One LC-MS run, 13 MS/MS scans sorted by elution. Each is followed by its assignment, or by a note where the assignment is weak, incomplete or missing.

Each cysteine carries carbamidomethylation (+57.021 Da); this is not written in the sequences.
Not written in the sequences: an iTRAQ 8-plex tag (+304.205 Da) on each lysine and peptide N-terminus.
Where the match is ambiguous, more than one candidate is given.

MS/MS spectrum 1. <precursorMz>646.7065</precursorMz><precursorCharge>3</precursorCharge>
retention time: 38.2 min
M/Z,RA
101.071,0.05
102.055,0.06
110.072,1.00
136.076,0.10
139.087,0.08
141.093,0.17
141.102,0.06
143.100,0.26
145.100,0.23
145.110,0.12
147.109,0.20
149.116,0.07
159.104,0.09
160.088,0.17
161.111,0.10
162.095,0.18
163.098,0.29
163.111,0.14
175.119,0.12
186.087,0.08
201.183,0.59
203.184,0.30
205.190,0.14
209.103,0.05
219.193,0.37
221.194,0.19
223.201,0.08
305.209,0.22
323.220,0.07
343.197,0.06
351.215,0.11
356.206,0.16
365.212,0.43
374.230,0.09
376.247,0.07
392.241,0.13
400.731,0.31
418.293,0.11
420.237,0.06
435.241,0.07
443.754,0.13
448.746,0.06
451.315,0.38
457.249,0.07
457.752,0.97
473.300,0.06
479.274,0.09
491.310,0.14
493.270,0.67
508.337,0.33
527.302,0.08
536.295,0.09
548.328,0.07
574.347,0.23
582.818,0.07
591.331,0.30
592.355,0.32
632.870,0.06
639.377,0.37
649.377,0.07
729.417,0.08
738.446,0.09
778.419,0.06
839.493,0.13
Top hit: SVTHANALTVMGK via the M+1 peak
Match probability: 0.99
Alternatives: none
Intensity explained: 52%
Assignments: 110.07 [imm H], 457.75 [b6^2], 493.27 [b7^2], 365.21 [b4^2], 451.32 [y1], 639.38 [y3], 508.34 [y2], 592.36 [b3], 400.73 [b5^2], 591.33 [b9-H2O^2], 574.35 [b3-H2O], 356.21 [b4-H2O^2], 491.31 [b2], 392.24 [b1], 839.49 [y5], 738.45 [y4], 186.09 [int. AN], 729.42 [b4], 448.75 [b6-H2O^2], 473.30 [b2-H2O], 209.10 [int. HA]

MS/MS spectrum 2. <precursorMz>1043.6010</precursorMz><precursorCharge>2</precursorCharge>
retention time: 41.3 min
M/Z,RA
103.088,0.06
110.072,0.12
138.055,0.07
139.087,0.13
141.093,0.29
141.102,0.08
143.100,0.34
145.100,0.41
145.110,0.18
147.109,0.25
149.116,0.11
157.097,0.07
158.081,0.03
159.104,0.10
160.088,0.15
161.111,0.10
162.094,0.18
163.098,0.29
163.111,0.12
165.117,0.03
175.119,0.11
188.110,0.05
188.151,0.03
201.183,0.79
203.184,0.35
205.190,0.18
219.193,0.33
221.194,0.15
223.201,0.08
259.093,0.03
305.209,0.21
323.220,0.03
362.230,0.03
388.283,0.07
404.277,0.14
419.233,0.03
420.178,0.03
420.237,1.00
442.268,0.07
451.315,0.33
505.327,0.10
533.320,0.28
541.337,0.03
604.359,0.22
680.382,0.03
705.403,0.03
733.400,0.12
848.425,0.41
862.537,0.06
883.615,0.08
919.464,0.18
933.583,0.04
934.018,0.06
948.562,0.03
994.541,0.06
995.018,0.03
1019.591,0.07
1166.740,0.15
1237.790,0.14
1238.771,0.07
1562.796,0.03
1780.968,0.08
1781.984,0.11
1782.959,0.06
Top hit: DLAEDAPWKK via the M+1 peak
Match probability: 0.99
Alternatives: none
Intensity explained: 34%
Assignments: 420.24 [b1], 848.43 [b5], 451.32 [y1], 533.32 [b2], 604.36 [b3], 305.21 [whole tag], 919.46 [b6], 1166.74 [y4], 1237.79 [y5], 733.40 [b4], 505.33 [a2], 883.62 [y2], 705.40 [a4]

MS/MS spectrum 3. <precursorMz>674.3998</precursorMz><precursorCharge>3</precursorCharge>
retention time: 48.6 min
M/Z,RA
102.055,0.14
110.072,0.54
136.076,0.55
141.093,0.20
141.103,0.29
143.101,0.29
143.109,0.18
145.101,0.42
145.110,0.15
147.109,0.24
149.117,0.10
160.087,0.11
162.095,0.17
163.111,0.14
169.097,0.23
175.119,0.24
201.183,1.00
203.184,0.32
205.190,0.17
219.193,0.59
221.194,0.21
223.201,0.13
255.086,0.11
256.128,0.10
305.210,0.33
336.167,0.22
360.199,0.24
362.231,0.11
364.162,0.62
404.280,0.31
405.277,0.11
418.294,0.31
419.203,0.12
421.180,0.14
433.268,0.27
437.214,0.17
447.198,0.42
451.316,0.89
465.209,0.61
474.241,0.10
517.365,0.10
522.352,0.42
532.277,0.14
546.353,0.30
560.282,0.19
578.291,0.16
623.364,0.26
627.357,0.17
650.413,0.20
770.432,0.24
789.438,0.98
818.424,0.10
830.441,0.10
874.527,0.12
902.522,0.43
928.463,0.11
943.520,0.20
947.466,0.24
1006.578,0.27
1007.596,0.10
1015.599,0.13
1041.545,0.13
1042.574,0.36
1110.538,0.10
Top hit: GALQN[+0.9840]IIPASTGAAK
Match probability: 0.65
Alternatives: GALQ[+0.9840]NIIPASTGAAK (prob. 0.35)
These differ only in where the modification sits.
Assignments for the first candidate: 789.44 [b5], 451.32 [y1], 902.52 [b6], 522.35 [y2], 305.21 [whole tag], 546.35 [b3], 433.27 [b2], 1006.58 [y8], 650.41 [y4], 1015.60 [b7], 874.53 [a6], 405.28 [a2], 362.23 [b1], 256.13 [int. PAS]

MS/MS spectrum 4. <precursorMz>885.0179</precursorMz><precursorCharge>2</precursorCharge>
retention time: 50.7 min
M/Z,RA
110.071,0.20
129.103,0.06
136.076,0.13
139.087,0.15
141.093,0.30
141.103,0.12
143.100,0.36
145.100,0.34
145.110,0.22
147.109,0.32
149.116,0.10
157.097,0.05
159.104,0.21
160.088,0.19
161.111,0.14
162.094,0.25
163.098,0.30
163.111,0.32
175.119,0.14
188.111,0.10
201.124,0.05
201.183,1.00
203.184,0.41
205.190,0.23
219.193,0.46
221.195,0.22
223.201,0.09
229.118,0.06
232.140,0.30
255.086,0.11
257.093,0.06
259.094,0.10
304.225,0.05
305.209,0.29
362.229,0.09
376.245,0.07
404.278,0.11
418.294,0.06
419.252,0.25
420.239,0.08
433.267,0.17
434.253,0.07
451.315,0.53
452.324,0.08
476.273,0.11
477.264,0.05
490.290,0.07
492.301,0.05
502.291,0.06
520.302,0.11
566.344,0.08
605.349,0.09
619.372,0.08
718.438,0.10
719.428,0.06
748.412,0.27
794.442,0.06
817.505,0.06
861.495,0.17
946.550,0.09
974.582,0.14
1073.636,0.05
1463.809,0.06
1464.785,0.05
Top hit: NTVELLVEDK via the M+1 peak
Match probability: 0.99
Alternatives: none
Intensity explained: 20%
Assignments: 451.32 [y1], 305.21 [whole tag], 748.41 [b4], 419.25 [b1], 861.50 [b5], 974.58 [b6], 520.30 [b2], 619.37 [b3], 566.34 [y2], 502.29 [b2-H2O], 794.44 [y4], 1073.64 [b7], 492.30 [a2]

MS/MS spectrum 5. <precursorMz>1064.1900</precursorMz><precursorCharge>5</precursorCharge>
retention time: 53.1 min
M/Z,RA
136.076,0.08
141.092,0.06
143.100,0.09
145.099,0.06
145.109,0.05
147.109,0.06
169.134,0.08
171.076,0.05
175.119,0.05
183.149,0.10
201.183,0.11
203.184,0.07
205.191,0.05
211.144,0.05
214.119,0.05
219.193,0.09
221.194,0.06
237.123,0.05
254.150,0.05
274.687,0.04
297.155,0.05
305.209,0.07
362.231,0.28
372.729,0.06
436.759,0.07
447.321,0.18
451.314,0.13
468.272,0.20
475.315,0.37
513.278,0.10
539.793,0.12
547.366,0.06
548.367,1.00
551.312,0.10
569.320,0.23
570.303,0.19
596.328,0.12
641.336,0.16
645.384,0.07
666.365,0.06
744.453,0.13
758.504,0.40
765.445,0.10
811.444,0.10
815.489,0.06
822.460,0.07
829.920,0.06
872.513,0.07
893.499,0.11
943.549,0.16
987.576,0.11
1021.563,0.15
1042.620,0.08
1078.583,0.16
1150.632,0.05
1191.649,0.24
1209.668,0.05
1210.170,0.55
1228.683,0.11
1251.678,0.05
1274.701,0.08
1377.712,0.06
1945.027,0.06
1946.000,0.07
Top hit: LGM[+15.9949]IAGGTGITPMLQLIRAILKVPEDPTQCFLLFAN[+0.9840]QTEK via the M+2 peak
Match probability: 0.20
Alternatives: LGM[+15.9949]IAGGTGITPMLQLIRAILKVPEDPTQCFLLFANQTEK via the M+3 peak (prob. 0.15); LGM[+15.9949]IAGGTGITPMLQLIRAILKVPEDPTQ[+0.9840]CFLLFANQTEK via the M+2 peak (prob. 0.05); LGM[+15.9949]IAGGTGITPMLQ[+0.9840]LIRAILKVPEDPTQCFLLFANQTEK via the M+2 peak (prob. 0.05)
The 1 Da shift has two readings: isotope or deamidation.
Assignments for the first candidate: 475.32 [b2], 1191.65 [b10], 447.32 [a2], 1078.58 [b9], 1021.56 [b8], 451.31 [y1], 1274.70 [b11-H2O], 305.21 [whole tag], 829.92 [y11-NH3^2]

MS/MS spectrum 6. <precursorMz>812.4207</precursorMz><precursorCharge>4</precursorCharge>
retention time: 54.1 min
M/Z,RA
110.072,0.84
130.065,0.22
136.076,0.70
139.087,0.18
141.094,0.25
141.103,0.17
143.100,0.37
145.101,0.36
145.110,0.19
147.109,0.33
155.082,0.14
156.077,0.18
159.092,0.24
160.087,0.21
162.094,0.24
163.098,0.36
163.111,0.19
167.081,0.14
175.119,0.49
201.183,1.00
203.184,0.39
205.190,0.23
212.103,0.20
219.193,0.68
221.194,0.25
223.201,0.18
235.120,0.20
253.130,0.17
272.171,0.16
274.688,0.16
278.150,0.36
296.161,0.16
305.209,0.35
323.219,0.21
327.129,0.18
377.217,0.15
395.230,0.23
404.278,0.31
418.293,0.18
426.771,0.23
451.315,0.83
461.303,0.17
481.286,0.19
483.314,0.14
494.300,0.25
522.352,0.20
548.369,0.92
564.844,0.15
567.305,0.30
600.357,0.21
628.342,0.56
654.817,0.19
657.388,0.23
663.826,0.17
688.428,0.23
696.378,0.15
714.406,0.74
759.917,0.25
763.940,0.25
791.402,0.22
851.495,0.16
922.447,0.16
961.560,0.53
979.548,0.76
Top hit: FN[+0.9840]GGGHINHSIFWTNLSPNGGGEPK
Match probability: 0.45
Alternatives: none
Assignments: 548.37 [y2], 110.07 [imm H], 451.32 [y1], 305.21 [whole tag], 567.31 [b2], 159.09 [imm W], 654.82 [b10-H2O^2], 663.83 [b10^2], 274.69 [y2^2]

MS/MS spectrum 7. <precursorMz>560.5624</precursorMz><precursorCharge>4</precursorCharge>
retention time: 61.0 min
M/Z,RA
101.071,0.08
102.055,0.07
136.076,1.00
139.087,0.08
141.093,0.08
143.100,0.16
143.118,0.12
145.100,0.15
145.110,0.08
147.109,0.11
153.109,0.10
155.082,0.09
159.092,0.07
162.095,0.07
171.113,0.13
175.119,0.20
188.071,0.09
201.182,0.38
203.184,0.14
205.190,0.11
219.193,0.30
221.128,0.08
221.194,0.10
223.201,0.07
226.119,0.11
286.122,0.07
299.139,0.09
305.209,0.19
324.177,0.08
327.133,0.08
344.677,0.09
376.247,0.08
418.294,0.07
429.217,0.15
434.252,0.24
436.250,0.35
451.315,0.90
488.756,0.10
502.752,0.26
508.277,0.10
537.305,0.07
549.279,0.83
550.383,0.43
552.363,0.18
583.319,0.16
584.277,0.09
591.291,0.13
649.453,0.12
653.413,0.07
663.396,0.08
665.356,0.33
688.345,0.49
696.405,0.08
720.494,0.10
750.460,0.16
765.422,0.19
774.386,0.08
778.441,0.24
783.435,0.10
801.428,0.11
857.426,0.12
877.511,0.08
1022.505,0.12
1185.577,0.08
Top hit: EDPQTFYYAVAVVK via the M+1 peak
Match probability: 0.99
Alternatives: none
Intensity explained: 39%
Assignments: 136.08 [imm Y], 451.32 [y1], 549.28 [b2], 550.38 [y2], 434.25 [b1], 305.21 [whole tag], 857.43 [b5-H2O], 1022.51 [b6], 649.45 [y3], 720.49 [y4], 1185.58 [b7], 101.07 [imm Q], 774.39 [b4], 102.06 [imm E]

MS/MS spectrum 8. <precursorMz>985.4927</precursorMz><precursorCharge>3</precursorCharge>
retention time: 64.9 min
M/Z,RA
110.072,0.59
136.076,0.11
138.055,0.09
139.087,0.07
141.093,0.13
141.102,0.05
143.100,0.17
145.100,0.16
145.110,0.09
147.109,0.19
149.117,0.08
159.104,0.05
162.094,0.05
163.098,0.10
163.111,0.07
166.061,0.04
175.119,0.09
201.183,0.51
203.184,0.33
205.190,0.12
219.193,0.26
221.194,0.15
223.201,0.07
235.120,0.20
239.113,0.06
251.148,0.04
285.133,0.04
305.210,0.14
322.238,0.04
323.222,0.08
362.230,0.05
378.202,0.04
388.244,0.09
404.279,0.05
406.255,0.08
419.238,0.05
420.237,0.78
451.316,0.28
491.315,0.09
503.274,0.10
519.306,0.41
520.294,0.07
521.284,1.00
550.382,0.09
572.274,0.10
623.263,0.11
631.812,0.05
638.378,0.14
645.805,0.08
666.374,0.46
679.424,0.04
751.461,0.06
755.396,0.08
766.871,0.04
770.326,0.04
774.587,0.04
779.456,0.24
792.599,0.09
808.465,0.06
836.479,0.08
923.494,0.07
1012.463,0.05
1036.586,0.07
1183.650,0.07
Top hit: TDPHLCDFLETHFLDEEVK via the M+1 peak
Match probability: 0.99
Alternatives: none
Intensity explained: 32%
Assignments: 521.28 [b2], 110.07 [imm H], 451.32 [y1], 305.21 [whole tag], 572.27 [b7^2], 503.27 [b2-H2O], 550.38 [y2], 645.81 [b8^2], 406.26 [b1], 755.40 [b4], 923.49 [y5], 1183.65 [y7], 1036.59 [y6], 808.47 [y4], 770.33 [int. PHLCDF], 679.42 [y3], 766.87 [b10^2], 378.20 [b4^2]

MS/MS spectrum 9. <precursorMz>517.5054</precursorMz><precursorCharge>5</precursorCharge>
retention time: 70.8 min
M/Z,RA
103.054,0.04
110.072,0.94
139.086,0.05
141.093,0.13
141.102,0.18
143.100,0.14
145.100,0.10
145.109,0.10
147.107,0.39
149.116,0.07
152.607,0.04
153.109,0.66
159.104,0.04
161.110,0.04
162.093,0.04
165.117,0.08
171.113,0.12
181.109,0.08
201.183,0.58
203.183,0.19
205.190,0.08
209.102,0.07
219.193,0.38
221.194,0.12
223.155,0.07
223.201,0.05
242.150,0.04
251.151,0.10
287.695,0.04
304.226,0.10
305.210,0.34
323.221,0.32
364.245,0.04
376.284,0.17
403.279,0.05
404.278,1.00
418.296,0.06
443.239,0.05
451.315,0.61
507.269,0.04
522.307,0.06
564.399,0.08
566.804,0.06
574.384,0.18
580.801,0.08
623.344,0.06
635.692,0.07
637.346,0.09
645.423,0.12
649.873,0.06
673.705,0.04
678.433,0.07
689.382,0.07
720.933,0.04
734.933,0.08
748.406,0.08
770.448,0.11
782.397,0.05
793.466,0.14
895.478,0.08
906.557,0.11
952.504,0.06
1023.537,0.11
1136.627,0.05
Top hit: IINEPTAAAIAYGLDRTGK via the M+1 peak
Match probability: 0.35
Alternatives: none
Assignments: 451.32 [y1], 305.21 [whole tag], 645.42 [b3], 770.45 [y12^2], 734.93 [y11^2], 418.30 [b1]

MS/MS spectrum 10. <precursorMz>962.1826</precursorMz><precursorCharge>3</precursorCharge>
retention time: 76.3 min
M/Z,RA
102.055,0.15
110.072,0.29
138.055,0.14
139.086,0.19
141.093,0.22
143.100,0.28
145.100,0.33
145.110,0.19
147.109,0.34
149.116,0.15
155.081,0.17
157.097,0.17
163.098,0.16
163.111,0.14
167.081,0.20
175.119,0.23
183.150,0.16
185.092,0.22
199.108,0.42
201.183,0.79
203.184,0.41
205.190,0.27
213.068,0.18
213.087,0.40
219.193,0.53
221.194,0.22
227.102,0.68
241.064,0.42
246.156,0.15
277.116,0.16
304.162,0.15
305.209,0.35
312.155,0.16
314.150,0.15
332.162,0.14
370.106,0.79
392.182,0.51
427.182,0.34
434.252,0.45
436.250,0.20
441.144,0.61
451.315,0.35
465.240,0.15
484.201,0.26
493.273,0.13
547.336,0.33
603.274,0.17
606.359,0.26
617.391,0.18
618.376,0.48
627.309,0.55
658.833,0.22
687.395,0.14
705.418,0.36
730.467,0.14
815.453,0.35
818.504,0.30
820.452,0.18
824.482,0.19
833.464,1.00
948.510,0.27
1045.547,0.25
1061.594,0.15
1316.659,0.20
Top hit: ELASQPDVDGFLVGGASLKPEF
Match probability: 0.90
Alternatives: none
Intensity explained: 28%
Assignments: 833.46 [b5], 392.18 [y3], 618.38 [b3], 434.25 [b1], 705.42 [b4], 815.45 [b5-H2O], 427.18 [int. PDVD], 547.34 [b2], 484.20 [int. PDVDG], 1045.55 [b7], 1316.66 [b10], 824.48 [y4], 277.12 [y2-H2O], 312.16 [int. PDV], 102.06 [imm E], 687.40 [b4-H2O]

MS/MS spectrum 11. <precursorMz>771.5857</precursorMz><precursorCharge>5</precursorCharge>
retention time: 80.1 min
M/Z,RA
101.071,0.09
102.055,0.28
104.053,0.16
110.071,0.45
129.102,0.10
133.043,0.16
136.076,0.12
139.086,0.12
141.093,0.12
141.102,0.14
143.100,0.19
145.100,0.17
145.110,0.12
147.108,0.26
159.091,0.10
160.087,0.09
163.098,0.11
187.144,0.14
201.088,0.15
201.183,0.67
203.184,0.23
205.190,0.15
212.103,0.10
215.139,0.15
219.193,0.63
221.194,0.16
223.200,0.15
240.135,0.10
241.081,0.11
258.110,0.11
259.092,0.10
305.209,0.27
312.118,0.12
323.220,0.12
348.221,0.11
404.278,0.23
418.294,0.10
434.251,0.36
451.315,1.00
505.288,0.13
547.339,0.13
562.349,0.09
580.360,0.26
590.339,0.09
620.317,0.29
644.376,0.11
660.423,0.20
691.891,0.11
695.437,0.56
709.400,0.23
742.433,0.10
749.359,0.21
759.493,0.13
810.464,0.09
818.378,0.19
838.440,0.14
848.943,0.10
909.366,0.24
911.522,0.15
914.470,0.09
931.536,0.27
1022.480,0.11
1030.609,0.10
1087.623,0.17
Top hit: EADECIESEDKTLAEMLLQEAEEEK via the M+2 peak
Match probability: 0.70
Alternatives: EADECIESEDKTLAEMLLQ[+0.9840]EAEEEK via the M+1 peak (prob. 0.15)
The 1 Da shift has two readings: isotope or deamidation.
Assignments for the first candidate: 451.32 [y1], 434.25 [b1], 620.32 [b3], 102.06 [imm E], 305.21 [whole tag], 580.36 [y2], 709.40 [y3], 749.36 [b4], 104.05 [imm M], 133.04 [imm C(cam)], 838.44 [y4], 505.29 [b2], 1022.48 [b6], 562.35 [y2-H2O], 101.07 [imm Q]

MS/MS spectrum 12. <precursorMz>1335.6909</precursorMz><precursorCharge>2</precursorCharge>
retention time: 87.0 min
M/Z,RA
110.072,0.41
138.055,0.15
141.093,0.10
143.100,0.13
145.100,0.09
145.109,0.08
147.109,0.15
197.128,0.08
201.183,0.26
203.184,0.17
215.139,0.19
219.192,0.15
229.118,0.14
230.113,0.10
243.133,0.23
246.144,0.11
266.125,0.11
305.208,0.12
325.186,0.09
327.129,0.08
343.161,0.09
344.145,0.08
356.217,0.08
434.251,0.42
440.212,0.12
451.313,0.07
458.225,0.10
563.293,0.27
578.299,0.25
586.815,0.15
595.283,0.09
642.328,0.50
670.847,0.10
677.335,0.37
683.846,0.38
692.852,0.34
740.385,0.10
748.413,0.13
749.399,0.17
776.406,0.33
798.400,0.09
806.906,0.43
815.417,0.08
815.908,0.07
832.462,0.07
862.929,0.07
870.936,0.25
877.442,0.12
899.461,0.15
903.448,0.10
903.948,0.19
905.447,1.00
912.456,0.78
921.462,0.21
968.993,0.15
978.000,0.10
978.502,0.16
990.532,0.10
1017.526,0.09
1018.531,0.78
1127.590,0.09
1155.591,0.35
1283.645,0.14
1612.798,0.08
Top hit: EENVEIHQTLDQTLLELN[+0.9840]NL
Match probability: 0.50
Alternatives: EENVEIHQTLDQTLLELNNL via the M+1 peak (prob. 0.40); EENVEIHQTLDQTLLELNN[+0.9840]L (prob. 0.05)
Assignments for the first candidate: 905.45 [b5], 1018.53 [b6], 912.46 [b13-H2O^2], 806.91 [b11^2], 434.25 [b1], 110.07 [imm H], 677.34 [b3], 1155.59 [b7], 776.41 [b4], 563.29 [b2], 870.94 [b12^2], 243.13 [int. EI], 921.46 [b13^2], 215.14 [int. TL], 749.40 [b10^2], 978.50 [b14^2 13C], 968.99 [b14-H2O^2], 1283.65 [b8], 229.12 [y2-NH3], 748.41 [a4], 305.21 [whole tag], 266.13 [int. HQ], 246.14 [y2], 230.11 [int. QT], 978.00 [b14^2], 458.23 [int. QTLD], 990.53 [a6], 740.39 [b10-H2O^2], 343.16 [y3-H2O], 798.40 [b11-NH3^2], 1127.59 [a7], 1612.80 [b11], 197.13 [int. TL-H2O], 344.15 [y3-NH3], 356.22 [int. LLE]

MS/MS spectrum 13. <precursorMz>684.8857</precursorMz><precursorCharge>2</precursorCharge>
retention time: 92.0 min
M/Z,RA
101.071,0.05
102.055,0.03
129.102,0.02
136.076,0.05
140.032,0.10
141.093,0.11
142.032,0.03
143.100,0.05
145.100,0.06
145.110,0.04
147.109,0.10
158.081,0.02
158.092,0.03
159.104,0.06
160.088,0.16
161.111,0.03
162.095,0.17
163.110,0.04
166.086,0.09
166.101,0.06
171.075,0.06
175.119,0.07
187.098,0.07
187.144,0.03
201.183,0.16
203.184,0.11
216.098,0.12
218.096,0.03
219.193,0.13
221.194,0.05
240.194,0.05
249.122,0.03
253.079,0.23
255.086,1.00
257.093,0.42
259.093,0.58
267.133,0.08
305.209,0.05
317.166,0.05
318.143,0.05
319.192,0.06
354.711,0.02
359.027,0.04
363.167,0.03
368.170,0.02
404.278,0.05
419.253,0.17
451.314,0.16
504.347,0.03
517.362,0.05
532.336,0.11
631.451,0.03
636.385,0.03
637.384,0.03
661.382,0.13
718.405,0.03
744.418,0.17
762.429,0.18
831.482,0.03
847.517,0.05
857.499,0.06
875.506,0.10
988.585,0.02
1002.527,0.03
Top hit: NIETIINTF
Match probability: 0.99
Alternatives: none
Intensity explained: 21%
Assignments: 762.43 [b4], 744.42 [b4-H2O], 419.25 [b1], 661.38 [b3], 532.34 [b2], 875.51 [b5], 166.09 [y1], 267.13 [y2], 857.50 [b5-H2O], 305.21 [whole tag], 847.52 [a5], 363.17 [y3-H2O], 102.06 [imm E], 249.12 [y2-H2O], 504.35 [a2], 988.59 [b6]

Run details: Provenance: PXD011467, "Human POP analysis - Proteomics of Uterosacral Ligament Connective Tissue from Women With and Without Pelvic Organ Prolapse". The origin of the sample is Homo sapiens. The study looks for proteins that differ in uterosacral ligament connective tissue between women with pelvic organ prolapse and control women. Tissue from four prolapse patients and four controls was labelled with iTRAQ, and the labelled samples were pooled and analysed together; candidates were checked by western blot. Conditions of this sample: material: uterosacral ligament connective tissue. The proteins had been digested by trypsin. What were the spectra measured on? Q Exactive.